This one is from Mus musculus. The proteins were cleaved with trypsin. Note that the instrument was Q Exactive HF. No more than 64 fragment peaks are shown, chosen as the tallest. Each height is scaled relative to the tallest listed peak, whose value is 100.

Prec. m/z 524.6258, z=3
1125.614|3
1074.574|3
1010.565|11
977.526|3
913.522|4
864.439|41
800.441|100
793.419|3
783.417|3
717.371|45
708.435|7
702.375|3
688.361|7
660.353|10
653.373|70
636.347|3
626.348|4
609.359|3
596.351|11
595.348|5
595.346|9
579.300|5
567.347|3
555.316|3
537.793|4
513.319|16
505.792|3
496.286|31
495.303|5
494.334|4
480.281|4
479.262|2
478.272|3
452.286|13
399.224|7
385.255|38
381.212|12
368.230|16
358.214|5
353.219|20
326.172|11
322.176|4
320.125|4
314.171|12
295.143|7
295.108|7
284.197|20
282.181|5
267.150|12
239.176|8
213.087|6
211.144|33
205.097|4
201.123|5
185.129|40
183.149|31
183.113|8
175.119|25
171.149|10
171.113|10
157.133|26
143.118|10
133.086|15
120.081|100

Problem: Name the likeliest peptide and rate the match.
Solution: LAVVDPLFGM[Oxidation]QPIR
Certainty: 0.99

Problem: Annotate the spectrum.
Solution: immonium F (120.08) | y7-CH4SO (800.44) | y6-CH4SO (653.37) | y6 (717.37) | y7 (864.44) | b2 (185.13) | y3 (385.26) | int. PL (211.14) | y4-NH3 (496.29) | int. PL-CO (183.15) | a2 (157.13) | y1 (175.12) | b3 (284.20) | y3-NH3 (368.23) | y4 (513.32) | int. VVD (314.17) | int. DPL (326.17) | y5-CH4SO (596.35) | int. AV (171.11) | y5 (660.35) | int. AV-CO (143.12) | b6 (595.35) | b7 (708.44) | int. DP (213.09) | int. PLF (358.21) | y4-H2O (495.30) | y8-CH4SO (913.52) | int. FG (205.10) | b5-H2O (480.28) | y9^2 (537.79) | y8 (977.53) | y9-CH4SO^2 (505.79) | y9 (1074.57) | a6 (567.35)

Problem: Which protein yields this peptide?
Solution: Asparagine synthetase [glutamine-hydrolyzing] (Asns, Q61024), residues 50 to 63.

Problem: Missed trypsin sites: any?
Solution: No, none.